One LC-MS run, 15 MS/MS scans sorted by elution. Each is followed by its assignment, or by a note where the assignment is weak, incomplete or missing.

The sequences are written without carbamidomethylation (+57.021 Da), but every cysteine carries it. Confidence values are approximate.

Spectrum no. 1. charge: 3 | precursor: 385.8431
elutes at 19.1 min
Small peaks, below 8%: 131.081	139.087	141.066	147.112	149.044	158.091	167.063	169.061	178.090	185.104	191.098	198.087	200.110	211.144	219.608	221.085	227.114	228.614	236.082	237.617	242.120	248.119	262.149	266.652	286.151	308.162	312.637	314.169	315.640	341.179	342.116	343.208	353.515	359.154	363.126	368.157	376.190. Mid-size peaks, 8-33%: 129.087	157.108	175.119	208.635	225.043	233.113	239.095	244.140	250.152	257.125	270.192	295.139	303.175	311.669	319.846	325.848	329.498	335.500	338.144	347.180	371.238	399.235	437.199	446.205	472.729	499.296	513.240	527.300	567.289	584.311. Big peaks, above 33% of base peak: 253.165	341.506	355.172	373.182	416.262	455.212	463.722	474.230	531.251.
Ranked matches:
- LREQGTES(ph)R | 0.98
Ions assigned:
- 157.11: y1-H2O
- 158.09: y1-NH3
- 175.12: y1
- 236.08: y3++
- 237.62: y4-H3PO4++
- 244.14: y2-H3PO4
- 253.17: b2-NH3
- 270.19: b2
- 342.12: y2
- 371.24: a3
- 373.18: y3-H3PO4
- 399.24: b3
- 472.73: y8-H3PO4++
- 474.23: y4-H3PO4
- 499.30: a4
- 527.30: b4
- 531.25: y5-H3PO4
- 567.29: b5-NH3
- 584.31: b5

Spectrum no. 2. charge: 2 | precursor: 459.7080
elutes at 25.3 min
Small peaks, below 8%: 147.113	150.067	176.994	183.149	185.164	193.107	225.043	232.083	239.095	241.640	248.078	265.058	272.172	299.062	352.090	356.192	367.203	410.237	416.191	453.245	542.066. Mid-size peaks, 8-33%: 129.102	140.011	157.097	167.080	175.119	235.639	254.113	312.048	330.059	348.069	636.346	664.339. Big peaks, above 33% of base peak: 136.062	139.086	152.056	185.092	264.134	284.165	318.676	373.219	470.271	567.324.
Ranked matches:
- SPS(ph)PPPTR | 0.99
Ions assigned:
- 157.10: a2
- 167.08: b2-H2O
- 175.12: y1
- 185.09: b2
- 235.64: y4++
- 254.11: b3-H3PO4
- 265.06: int. PS(ph)
- 284.17: y5++
- 318.68: y6-H3PO4++
- 352.09: b3
- 356.19: y3-NH3
- 367.20: y7-H3PO4++
- 373.22: y3
- 416.19: y7++
- 453.25: y4-NH3
- 470.27: y4
- 567.32: y5
- 636.35: y6-H3PO4

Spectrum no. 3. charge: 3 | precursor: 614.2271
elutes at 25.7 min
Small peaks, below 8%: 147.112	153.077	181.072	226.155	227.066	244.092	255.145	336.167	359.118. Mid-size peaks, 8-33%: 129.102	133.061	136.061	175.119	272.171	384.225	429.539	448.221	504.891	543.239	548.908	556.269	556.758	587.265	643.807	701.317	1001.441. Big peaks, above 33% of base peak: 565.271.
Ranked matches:
- DQDLAS(ph)CDRDRS(ph)SR | 0.35
- DQDLAS(ph)CDRDRSS(ph)R | 0.30
- DQDLASCDRDRS(ph)S(ph)R | 0.25
Localization is not certain.
Ions assigned (best match):
- 175.12: y1
- 227.07: b2-NH3
- 244.09: b2
- 359.12: b3
- 543.24: b5

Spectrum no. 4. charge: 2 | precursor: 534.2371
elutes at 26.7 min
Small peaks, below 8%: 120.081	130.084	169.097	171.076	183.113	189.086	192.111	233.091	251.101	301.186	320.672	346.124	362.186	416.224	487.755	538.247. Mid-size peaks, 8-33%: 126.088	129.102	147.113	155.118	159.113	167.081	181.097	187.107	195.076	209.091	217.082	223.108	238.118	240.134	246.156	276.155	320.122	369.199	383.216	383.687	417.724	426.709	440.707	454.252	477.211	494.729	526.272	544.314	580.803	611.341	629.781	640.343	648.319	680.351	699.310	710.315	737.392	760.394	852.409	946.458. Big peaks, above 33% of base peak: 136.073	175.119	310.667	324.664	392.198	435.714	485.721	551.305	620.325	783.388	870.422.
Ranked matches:
- VSYS(ph)PAHAR | 0.99
Ions assigned:
- 159.11: a2
- 169.10: b2-H2O
- 175.12: y1
- 187.11: b2
- 223.11: int. SY-CO
- 233.09: int. SY-H2O
- 246.16: y2
- 251.10: int. SY
- 276.16: y5++
- 310.67: y6-H3PO4++
- 383.22: y3
- 392.20: y7-H3PO4++
- 435.71: y8-H3PO4++
- 454.25: y4
- 551.31: y5
- 620.33: y6-H3PO4
- 783.39: y7-H3PO4
- 870.42: y8-H3PO4

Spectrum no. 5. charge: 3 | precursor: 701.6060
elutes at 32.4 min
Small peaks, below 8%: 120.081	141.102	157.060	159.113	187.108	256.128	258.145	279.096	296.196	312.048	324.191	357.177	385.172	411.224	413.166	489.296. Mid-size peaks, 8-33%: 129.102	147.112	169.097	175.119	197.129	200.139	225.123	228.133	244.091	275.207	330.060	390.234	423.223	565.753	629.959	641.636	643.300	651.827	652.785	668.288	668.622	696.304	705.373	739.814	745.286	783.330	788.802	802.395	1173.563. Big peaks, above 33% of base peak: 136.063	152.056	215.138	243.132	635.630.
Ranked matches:
- ELVSSSS(ph)SGS(ph)DSDSEVDKK | 0.10
- ELVSSS(ph)S(ph)SGSDSDSEVDKK | 0.10
- ELVSSSSSGS(ph)DS(ph)DSEVDKK | 0.10
- ELVSSS(ph)SSGSDS(ph)DSEVDKK | 0.10
Localization is not certain.
Ions assigned (best match):
- 129.10: y1-H2O
- 147.11: y1
- 187.11: y3-NH3++
- 215.14: a2
- 225.12: b2-H2O
- 243.13: b2
- 275.21: y2
- 324.19: b3-H2O
- 390.23: y3
- 411.22: b4-H2O
- 489.30: y4
- 705.37: y6
- 745.29: y14-H3PO4++
- 788.80: y15-H3PO4++
- 802.40: y7-H2O

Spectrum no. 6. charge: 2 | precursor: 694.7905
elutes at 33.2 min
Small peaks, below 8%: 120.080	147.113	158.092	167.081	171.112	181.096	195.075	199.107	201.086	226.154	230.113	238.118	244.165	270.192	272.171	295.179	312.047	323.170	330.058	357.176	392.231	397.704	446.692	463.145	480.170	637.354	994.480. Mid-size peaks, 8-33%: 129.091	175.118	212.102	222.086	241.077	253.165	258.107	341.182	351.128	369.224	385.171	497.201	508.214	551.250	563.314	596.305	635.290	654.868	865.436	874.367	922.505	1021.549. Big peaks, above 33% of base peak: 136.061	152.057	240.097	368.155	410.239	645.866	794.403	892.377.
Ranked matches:
- (pyro)-QQQEPTGEPS(ph)PK | 0.99
Ions assigned:
- 147.11: y1
- 171.11: int. PT-CO
- 181.10: int. PT-H2O
- 199.11: int. PT
- 212.10: a2
- 222.09: b2-H2O
- 226.15: y2-H2O
- 230.11: int. QE-CO
- 240.10: b2
- 244.17: y2
- 258.11: int. QE
- 351.13: b3-NH3
- 368.16: b3
- 385.17: int. EPTG
- 397.70: y8-H3PO4++
- 410.24: y4-H3PO4
- 446.69: y8++
- 480.17: b4-NH3
- 497.20: b4
- 508.21: y4
- 596.31: y6-H3PO4
- 794.40: y8-H3PO4
- 874.37: y8-H2O
- 892.38: y8

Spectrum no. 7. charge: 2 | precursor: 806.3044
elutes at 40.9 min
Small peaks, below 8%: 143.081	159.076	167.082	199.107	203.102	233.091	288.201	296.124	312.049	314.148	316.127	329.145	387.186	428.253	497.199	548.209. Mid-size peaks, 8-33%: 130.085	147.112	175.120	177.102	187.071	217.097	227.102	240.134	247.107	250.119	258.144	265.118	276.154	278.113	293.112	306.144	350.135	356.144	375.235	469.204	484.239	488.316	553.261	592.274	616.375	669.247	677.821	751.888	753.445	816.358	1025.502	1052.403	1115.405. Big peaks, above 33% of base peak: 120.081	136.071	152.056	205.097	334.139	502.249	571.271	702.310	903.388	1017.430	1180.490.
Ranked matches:
- FGEYNSNMS(ph)PEEK | 0.99
Ions assigned:
- 120.08: imm(F)
- 130.09: y1-NH3
- 147.11: y1
- 159.08: int. GE-CO
- 177.10: a2
- 187.07: int. GE
- 199.11: int. PE-CO
- 205.10: b2
- 227.10: int. PE
- 250.12: int. YN-CO
- 258.14: y2-H2O
- 265.12: int. EY-CO
- 276.15: y2
- 278.11: int. YN
- 293.11: int. EY
- 306.14: a3
- 316.13: b3-H2O
- 334.14: b3
- 350.14: int. GEY
- 356.14: int. PEE
- 387.19: y3-H2O
- 469.20: a4
- 484.24: y4-H2O
- 497.20: b4
- 502.25: y4
- 571.27: y5-H3PO4
- 669.25: y5
- 702.31: y6-H3PO4
- 816.36: y7-H3PO4
- 903.39: y8-H3PO4
- 1017.43: y9-H3PO4
- 1115.41: y9
- 1180.49: y10-H3PO4

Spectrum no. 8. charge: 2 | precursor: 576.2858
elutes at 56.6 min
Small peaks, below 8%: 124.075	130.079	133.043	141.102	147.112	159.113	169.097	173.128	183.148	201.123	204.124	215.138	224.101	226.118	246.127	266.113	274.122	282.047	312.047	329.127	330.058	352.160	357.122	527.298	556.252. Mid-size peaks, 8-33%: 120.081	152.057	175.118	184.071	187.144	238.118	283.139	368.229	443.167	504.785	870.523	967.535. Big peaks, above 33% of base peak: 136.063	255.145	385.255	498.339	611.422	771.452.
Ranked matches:
- NS(ph)VCIIPLR | 0.99
Ions assigned:
- 133.04: imm(C(cam))
- 175.12: y1
- 184.07: b2-H3PO4
- 246.13: int. CI-CO
- 274.12: int. CI
- 282.05: b2
- 283.14: b3-H3PO4
- 368.23: y3-NH3
- 385.26: y3
- 443.17: b4-H3PO4
- 498.34: y4
- 527.30: precursor-H3PO4++
- 556.25: b5-H3PO4
- 611.42: y5
- 771.45: y6
- 870.52: y7

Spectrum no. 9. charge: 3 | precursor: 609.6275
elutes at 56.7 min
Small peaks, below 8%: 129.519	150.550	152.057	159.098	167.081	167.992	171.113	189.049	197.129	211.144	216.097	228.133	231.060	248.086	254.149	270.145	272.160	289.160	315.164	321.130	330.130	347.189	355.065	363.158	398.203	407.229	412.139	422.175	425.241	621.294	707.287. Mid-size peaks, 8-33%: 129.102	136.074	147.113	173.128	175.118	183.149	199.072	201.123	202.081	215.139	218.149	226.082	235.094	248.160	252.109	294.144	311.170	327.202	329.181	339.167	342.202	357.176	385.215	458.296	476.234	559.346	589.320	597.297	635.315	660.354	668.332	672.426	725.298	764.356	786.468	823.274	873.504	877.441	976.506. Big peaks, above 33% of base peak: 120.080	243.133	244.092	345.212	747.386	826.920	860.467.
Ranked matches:
- NHS(ph)TSFSLSNLTLPTK | 0.40
- NHSTS(ph)FSLSNLTLPTK | 0.30
- NHST(ph)SFSLSNLTLPTK | 0.15
- NHSTSFS(ph)LSNLTLPTK | 0.15
Localization is not certain.
Ions assigned (best match):
- 120.08: imm(F)
- 129.10: y1-H2O
- 147.11: y1
- 248.16: y2
- 252.11: b2
- 311.17: int. NLT-H2O
- 315.16: int. LSN
- 321.13: b3-H3PO4
- 327.20: y3-H2O
- 329.18: int. NLT
- 345.21: y3
- 412.14: b7-H2O++
- 422.18: b4-H3PO4
- 458.30: y4
- 559.35: y5
- 672.43: y6
- 786.47: y7
- 823.27: b7-H2O
- 873.50: y8
Likely interfering peptide: ENLISALEEAK/2 at m/z 608.82, with y2 218.15, b2 244.09, y3 347.19, b3 357.18, y4 476.23, y5 589.32, y6 660.35, y7 747.39, y8 860.47

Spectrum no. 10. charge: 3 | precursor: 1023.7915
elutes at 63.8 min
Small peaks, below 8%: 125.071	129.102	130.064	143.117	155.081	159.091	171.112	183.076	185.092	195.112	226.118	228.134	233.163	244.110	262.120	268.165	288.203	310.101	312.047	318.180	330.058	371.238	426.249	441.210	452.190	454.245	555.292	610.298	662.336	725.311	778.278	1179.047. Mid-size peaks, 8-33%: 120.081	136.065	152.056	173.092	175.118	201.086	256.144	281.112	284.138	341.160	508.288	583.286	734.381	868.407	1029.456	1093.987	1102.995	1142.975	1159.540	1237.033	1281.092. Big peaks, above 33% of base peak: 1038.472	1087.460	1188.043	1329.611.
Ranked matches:
- EALPWGLEPQDVQSSDEMRS(ph)PEGYLR | 0.95
Ions assigned:
- 143.12: int. GL-CO
- 159.09: imm(W)
- 171.11: int. GL
- 173.09: a2
- 175.12: y1
- 183.08: b2-H2O
- 201.09: b2
- 226.12: int. PQ
- 228.13: int. VQ
- 244.11: int. WG
- 256.14: int. PW-CO
- 284.14: int. PW
- 288.20: y2
- 341.16: int. PWG
- 454.25: int. LPWG
- 508.29: y4
- 583.29: int. PWGLE
- 610.30: y10-H3PO4++
- 734.38: y6
- 868.41: y15-H3PO4++
- 1038.47: y18-H3PO4++
- 1087.46: y18++
- 1103.00: y19-H3PO4++
- 1142.98: y19-H2O++
- 1159.54: y20-H3PO4++
- 1188.04: y21-H3PO4++
- 1237.03: y21++
- 1281.09: y22-H3PO4++
- 1329.61: y23-H3PO4++

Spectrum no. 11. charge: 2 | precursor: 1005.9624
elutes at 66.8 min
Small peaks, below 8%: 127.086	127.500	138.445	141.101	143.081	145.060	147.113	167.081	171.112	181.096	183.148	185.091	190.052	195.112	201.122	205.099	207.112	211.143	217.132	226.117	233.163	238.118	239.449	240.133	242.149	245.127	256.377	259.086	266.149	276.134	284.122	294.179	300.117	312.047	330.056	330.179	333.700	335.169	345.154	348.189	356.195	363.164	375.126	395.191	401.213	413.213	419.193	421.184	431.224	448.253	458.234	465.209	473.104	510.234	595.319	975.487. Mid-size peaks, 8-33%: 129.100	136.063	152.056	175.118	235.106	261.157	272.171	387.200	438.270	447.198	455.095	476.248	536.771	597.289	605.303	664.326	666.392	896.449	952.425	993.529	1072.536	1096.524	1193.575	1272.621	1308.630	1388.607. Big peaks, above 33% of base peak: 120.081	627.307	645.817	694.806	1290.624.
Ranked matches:
- GASFLFPPAESLS(ph)PEEPR | 0.75
- GASFLFPPAES(ph)LSPEEPR | 0.20
Localization is not certain.
Ions assigned (best match):
- 120.08: imm(F)
- 175.12: y1
- 195.11: int. PP
- 201.12: int. SL
- 207.11: int. SF-CO
- 217.13: int. FP-CO
- 233.16: int. FL-CO
- 235.11: int. SF
- 245.13: int. FP
- 261.16: int. FL
- 266.15: int. PPA
- 272.17: y2
- 330.18: int. SFL-H2O
- 335.17: a4
- 345.15: b4-H2O
- 348.19: int. SFL
- 363.16: b4
- 395.19: int. PPAE
- 401.21: y3
- 448.25: a5
- 458.23: b5-H2O
- 476.25: b5
- 597.29: y11-H3PO4++
- 605.30: b6-H2O
- 627.31: y5
- 645.82: y12-H3PO4++
- 694.81: y12++
- 896.45: y8-H3PO4
- 1096.52: y10-H3PO4
- 1193.58: y11-H3PO4
- 1290.62: y12-H3PO4
- 1388.61: y12

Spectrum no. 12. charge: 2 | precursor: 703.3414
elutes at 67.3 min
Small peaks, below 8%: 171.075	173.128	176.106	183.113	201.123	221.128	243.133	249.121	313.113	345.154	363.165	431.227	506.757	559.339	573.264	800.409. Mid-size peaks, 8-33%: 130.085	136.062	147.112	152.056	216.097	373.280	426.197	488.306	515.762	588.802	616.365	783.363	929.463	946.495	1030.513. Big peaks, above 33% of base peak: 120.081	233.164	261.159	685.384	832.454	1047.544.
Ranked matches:
- LFTNFS(ph)GADLLK | 0.99
Ions assigned:
- 120.08: imm(F)
- 130.09: y1-NH3
- 147.11: y1
- 216.10: int. TN
- 221.13: int. FT-CO
- 233.16: a2
- 249.12: int. FT
- 261.16: b2
- 345.15: int. FTN-H2O
- 363.17: int. FTN
- 373.28: y3
- 488.31: y4
- 559.34: y5
- 573.26: y10++
- 616.37: y6
- 685.38: y7-H3PO4
- 783.36: y7
- 832.45: y8-H3PO4
- 946.50: y9-H3PO4
- 1047.54: y10-H3PO4

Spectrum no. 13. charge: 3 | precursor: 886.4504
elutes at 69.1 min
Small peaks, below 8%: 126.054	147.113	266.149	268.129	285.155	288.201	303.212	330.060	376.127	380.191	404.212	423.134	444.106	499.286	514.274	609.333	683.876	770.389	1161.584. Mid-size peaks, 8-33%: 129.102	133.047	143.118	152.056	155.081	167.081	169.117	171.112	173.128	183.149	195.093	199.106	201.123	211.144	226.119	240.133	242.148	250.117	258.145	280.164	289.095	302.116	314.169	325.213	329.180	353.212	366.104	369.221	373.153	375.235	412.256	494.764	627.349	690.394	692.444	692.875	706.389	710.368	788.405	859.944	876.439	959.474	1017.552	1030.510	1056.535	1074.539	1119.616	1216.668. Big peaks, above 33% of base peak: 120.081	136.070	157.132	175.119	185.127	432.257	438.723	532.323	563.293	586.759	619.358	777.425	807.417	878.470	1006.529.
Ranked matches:
- AVSLQQLTYGNVS(ph)PIQTSASPLFR | 0.95
Ions assigned:
- 120.08: imm(F)
- 143.12: a2
- 171.11: b2
- 175.12: y1
- 240.13: b3-H2O
- 258.15: b3
- 329.18: int. SLQ
- 494.76: y9-H2O++
- 499.29: b5
- 532.32: y4
- 609.33: b6-H2O
- 619.36: y5
- 627.35: b6
- 690.39: y6
- 692.88: y13-H3PO4++
- 777.43: y7
- 859.94: y16-H3PO4++
- 878.47: y8
- 1006.53: y9
- 1119.62: y10
- 1216.67: y11

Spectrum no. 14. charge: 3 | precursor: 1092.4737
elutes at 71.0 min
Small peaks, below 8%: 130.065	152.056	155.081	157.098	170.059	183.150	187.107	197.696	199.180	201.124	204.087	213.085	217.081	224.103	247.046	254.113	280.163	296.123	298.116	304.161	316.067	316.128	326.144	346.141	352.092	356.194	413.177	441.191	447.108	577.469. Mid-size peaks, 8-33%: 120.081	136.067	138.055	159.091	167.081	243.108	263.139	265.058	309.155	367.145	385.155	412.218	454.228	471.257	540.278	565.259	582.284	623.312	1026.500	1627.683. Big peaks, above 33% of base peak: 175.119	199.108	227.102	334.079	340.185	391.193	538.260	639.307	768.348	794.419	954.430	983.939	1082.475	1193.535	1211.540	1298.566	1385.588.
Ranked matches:
- S(ph)PSMPSLNQTWPELNQSSEQWETFSER | 0.95
Ions assigned:
- 120.08: imm(F)
- 159.09: imm(W)
- 167.08: b2-H3PO4
- 175.12: y1
- 199.11: int. PE-CO
- 201.12: int. SL
- 217.08: int. SE
- 227.10: int. PE
- 243.11: int. NQ
- 247.05: b2-H2O
- 254.11: b3-H3PO4
- 265.06: b2
- 298.12: int. WE-H2O
- 304.16: y2
- 316.13: int. WE
- 334.08: b3-H2O
- 340.19: int. PEL
- 352.09: b3
- 356.19: int. LNQ
- 385.16: b4-H3PO4
- 391.19: y3
- 412.22: int. PSLN
- 454.23: int. PELN
- 538.26: y4
- 540.28: int. PSLNQ
- 582.28: int. PELNQ
- 639.31: y5
- 768.35: y6
- 954.43: y7
- 983.94: y16++
- 1082.48: y8
- 1193.54: y9-H2O
- 1211.54: y9
- 1298.57: y10
- 1385.59: y11
- 1627.68: y13

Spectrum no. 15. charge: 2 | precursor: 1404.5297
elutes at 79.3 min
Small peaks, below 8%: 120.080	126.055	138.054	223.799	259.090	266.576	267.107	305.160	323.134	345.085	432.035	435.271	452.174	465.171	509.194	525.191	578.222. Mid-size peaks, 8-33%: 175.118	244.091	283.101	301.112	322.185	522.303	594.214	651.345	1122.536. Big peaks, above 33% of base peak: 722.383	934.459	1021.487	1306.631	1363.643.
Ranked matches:
- (pyro)-QPNEGS(ph)SS(ph)QEEEGPSTSPDAESLFR | 0.45
- (pyro)-QPNEGS(ph)S(ph)SQEEEGPSTSPDAESLFR | 0.40
- (pyro)-QPNEGSS(ph)S(ph)QEEEGPSTSPDAESLFR | 0.15
Localization is not certain.
Ions assigned (best match):
- 120.08: imm(F)
- 175.12: y1
- 244.09: int. NE
- 259.09: int. EE
- 283.10: int. NEG-H2O
- 301.11: int. NEG
- 305.16: y2-NH3
- 322.19: y2
- 323.13: b3
- 435.27: y3
- 452.17: b4
- 509.19: b5
- 522.30: y4
- 578.22: b6-H3PO4
- 651.35: y5
- 722.38: y6
- 934.46: y8
- 1021.49: y9
- 1122.54: y10
- 1306.63: y12
- 1363.64: y13

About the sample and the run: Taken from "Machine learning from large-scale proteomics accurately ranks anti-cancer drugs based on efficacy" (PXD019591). Organism(s): Homo sapiens. Sample details: material: cancer cell line. Cleavage enzyme: trypsin. Acquisition was done on Q Exactive Plus.